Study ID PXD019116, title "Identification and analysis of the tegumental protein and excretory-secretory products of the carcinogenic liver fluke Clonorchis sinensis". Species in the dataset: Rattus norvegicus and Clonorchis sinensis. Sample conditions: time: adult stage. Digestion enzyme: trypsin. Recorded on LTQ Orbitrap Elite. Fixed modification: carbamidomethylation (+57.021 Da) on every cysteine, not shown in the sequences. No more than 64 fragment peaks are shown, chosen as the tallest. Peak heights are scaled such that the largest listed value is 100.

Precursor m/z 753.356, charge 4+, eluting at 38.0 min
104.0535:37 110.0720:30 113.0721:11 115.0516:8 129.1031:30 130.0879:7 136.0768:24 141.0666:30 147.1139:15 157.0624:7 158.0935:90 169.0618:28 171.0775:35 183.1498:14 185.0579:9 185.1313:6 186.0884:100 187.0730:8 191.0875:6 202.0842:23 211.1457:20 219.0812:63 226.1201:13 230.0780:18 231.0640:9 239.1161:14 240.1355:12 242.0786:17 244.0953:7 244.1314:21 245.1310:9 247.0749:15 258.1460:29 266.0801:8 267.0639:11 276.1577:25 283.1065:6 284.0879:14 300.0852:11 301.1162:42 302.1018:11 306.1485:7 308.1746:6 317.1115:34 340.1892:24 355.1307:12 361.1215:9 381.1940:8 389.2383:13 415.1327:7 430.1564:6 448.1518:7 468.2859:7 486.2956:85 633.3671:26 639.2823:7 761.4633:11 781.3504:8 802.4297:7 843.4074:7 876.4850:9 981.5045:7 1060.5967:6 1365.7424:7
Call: NADMSNDMQDDAVHTAAYALDKFPLEK
Match probability: 90%
Modified residues: none
Formula: C128H196N34O46S2
Backbone bonds with an ion: 12 of 26
Taxon: Clonorchis sinensis
Observed mass: 3009.395 Da
Annotation: 186.0884: b(2) | 158.0935: a(2) | 486.2956: y(4) | 219.0812: internal MS | 301.1162: b(3) | 104.0535: imm. M | 317.1115: internal SND | 129.1031: y(1)-H2O | 110.0720: imm. H | 258.1460: y(2)-H2O | 169.0618: b(2)-NH3 | 633.3671: y(5) | 276.1577: y(2) | 136.0768: imm. Y | 340.1892: internal PLE | 202.0842: internal SN | 244.1314: internal DK | 211.1457: internal PL | 230.0780: internal ND | 247.0749: internal DM | 147.1139: y(1) | 284.0879: b(3)-NH3 | 239.1161: internal HT | 183.1498: internal PL-CO | 389.2383: y(3) | 761.4633: y(6) | 302.1018: internal DDA | 231.0640: internal DD | 361.1215: internal NDM | 876.4850: y(7) | 245.1310: internal FP | 187.0730: internal AD | 130.0879: y(1)-NH3 | 1365.7424: y(12) | 448.1518: internal DMSN | 306.1485: internal AAY | 244.0953: internal QD | 468.2859: y(4)-H2O | 415.1327: b(4)-NH3 | 802.4297: y(14)(2+) | 185.1313: internal AL | 308.1746: y(5)-H2O(2+) | 430.1564: internal QDDA | 1060.5967: y(9) | 191.0875: internal MS-CO | 283.1065: b(3)-H2O